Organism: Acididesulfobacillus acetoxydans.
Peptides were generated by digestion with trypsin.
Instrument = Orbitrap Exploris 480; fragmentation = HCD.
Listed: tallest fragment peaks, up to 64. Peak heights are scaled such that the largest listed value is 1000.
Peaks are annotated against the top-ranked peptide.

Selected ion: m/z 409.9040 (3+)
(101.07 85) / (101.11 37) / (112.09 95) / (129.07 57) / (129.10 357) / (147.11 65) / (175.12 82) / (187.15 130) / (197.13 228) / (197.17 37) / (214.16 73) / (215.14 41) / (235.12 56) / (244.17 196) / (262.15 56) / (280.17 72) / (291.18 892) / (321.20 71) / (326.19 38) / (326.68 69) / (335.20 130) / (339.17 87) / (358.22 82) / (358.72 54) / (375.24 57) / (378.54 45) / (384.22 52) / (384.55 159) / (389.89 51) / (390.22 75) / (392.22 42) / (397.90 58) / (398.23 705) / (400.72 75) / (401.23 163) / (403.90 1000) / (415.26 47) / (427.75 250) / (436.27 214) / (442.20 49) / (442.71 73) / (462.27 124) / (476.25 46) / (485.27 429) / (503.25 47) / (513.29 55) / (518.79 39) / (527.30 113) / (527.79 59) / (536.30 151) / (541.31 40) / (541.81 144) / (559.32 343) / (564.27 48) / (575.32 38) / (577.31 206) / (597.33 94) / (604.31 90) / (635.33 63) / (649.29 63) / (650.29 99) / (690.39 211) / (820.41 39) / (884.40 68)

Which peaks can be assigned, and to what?
101.07  a1
112.09  immonium R-17
175.12  y1
214.16  a2
262.15  y2
280.17  y5^2
291.18  y7^3
326.19  b5-18^2
326.68  b5-17^2
335.20  b5^2
339.17  b3-18
358.22  y6^2
375.24  y3
403.90  parent-18^3
427.75  y7-17^2
436.27  y7^2
462.27  y4
485.27  y8-17^2
518.79  b9-17^2
527.30  b9^2
541.31  y5-18
541.81  y9-17^2
559.32  y5

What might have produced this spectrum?
QIDRRPSLSR
Est. probability: 99%
Probable co-eluting peptide: KLTTMPK (2+), giving y1 147.11, y2 244.17, y4 476.25, b5 575.32, y5 577.31, y6 690.39